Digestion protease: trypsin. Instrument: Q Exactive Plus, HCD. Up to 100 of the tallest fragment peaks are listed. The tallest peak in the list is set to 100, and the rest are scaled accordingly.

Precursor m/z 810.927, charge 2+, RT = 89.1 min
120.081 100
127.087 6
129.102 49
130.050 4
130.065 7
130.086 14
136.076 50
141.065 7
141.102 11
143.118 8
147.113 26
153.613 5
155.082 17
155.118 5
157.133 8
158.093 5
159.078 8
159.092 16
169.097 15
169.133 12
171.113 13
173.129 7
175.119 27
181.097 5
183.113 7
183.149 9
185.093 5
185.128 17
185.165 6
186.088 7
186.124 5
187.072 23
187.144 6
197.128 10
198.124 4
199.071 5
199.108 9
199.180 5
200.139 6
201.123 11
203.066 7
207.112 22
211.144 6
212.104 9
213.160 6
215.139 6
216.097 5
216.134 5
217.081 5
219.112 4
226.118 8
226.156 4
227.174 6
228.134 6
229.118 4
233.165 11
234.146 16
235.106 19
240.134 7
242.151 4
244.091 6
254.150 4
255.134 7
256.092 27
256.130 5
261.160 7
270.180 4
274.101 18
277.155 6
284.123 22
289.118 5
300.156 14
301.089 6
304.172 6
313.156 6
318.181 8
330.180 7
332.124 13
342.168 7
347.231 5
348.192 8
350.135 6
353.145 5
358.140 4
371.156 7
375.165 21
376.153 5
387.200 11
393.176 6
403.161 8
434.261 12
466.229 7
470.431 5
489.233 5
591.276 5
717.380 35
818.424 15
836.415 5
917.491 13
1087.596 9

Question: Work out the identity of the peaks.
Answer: 147.113 (y1 +K) | 234.146 (y2 +S) | 347.231 (y3 +I) | 434.261 (y4 +S) | 717.380 (y7 +PGE) | 818.424 (y8 +T) | 917.491 (y9 +V) | 1087.596 (y11 +GI) | 187.072 (b2 +AD) | 274.101 (b3 +S) | 591.276 (b6 +FLG) | 129.102 (y1-H2O) | 130.086 (y1-NH3) | 216.134 (y2-H2O) | 256.092 (b3-H2O) | 403.161 (b4-H2O) | 159.078 (a2) | 256.130 (int. TPG) | 270.180 (int. GIV) | 284.123 (int. PGE) | 318.181 (int. FLG) | 330.180 (int. SFL-H2O) | 332.124 (int. DSF-H2O) | 348.192 (int. SFL) | 350.135 (int. DSF) | 371.156 (int. PGES) | 120.081 (immonium F)

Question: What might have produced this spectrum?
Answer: ADSFLGIVTPGESISK (prob. 99%)

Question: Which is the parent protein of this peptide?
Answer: Triosephosphate isomerase (tpiA, A0ABX1TU72, Candidatus Accumulibacter), residues 240 to 255.

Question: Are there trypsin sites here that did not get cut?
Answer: Missed cleavages: none.